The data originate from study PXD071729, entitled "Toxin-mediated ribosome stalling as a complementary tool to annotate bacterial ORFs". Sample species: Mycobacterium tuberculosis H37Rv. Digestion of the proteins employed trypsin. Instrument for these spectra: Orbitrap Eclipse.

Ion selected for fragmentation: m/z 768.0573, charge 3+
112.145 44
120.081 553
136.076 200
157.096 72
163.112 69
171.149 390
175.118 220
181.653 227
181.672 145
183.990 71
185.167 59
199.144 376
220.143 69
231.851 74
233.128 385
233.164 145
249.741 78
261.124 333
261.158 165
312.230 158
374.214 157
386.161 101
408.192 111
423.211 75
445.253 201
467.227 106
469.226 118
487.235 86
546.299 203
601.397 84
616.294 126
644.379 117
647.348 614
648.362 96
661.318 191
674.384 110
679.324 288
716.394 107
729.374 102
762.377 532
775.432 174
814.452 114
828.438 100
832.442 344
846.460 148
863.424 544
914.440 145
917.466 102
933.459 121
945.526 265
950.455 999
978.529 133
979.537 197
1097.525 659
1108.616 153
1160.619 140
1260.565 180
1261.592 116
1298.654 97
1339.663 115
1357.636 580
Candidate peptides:
1. VVIFGAGMGLPYFSTDTTAAQR, probability 99%
Calculated monoisotopic mass: 2301.1464 Da | Bond coverage: 14 of 21 | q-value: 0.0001 | Neutral mass: 2301.150 Da | Stretches of unproven order: F4-G7, M8-G9, P11-Y12, A20-Q21
Ions assigned:
175.118 y1
374.214 y3
445.253 y4
546.299 y5
647.348 y6
762.377 y7
863.424 y8
950.455 y9
1097.525 y10
1357.636 y12
679.324 y12++
199.144 b2
312.230 b3
644.379 b7
832.442 b9
945.526 b10
423.211 y8-H2O++
171.149 a2
233.128 internal PY-CO
261.124 internal PY
408.192 internal PYF
120.081 Imm-F
136.076 Imm-Y